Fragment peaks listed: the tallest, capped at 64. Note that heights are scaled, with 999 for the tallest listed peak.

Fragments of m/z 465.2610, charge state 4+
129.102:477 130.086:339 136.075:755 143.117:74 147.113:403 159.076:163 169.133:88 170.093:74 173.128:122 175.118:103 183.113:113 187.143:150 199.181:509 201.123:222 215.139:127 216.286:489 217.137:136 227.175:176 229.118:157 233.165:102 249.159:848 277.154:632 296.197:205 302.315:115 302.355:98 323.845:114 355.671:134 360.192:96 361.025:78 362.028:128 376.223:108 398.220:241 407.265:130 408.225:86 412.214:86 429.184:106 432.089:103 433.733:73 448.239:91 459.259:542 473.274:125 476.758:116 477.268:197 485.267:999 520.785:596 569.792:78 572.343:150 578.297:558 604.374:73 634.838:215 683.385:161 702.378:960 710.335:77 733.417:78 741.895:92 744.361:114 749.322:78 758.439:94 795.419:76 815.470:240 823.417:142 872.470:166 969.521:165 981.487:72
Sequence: YIVTIIDAPGHRDFIK (99%)
Modifications: none; Formula: C87H136N22O23; Calculated monoisotopic mass: 1857.0149 Da; Precursor error: +0.0 ppm; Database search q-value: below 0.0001; Protein match: Elongation factor 1-alpha (QR46_4633, A0A132NMZ1); Position in protein: 85-100; Organism: Giardia duodenalis; Residues the ladder does not order: Y1-I2, H11-D13, F14-I15
Ion assignments: [(129.10, "y1-H2O+"), (130.09, "y1-NH3+"), (136.08, "Y immonium"), (147.11, "y1+"), (173.13, "int. VT-CO"), (183.11, "int. VT-H2O"), (187.14, "int. TI-CO"), (199.18, "int. II-CO"), (201.12, "int. VT"), (215.14, "int. TI"), (227.18, "int. II"), (229.12, "int. ID"), (249.16, "a2+"), (277.15, "b2+"), (323.85, "y8+++"), (376.22, "b3+"), (407.27, "y3+"), (408.23, "y6++"), (448.24, "int. PGHR"), (459.26, "b4-H2O+"), (476.76, "y8-NH3++"), (477.27, "b4+"), (485.27, "y8++"), (520.79, "y9++"), (569.79, "y10-NH3++"), (572.34, "b5-H2O+"), (578.30, "y10++"), (634.84, "y11++"), (710.34, "int. PGHRDF"), (741.90, "y13++"), (872.47, "y7+"), (969.52, "y8+")]

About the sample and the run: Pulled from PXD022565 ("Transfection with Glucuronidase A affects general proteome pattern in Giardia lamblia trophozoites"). Sample organism: Giardia duodenalis assemblage B. Trophozoite pellets lysed in 8 M urea, reduced, alkylated, acetone precipitated, trypsin digested; 500 ng injected in triplicate on EASY-nLC 1000 C18 60 min gradient, Q Exactive HF, top-15 data-dependent acquisition. The sample: strain: WBC6; material: trophozoites; genotype: wild type (untransfected); medium: modified TYI-S-33. The peptides come from proteins digested with trypsin. Acquisition details: instrument Q Exactive HF, fragmentation HCD.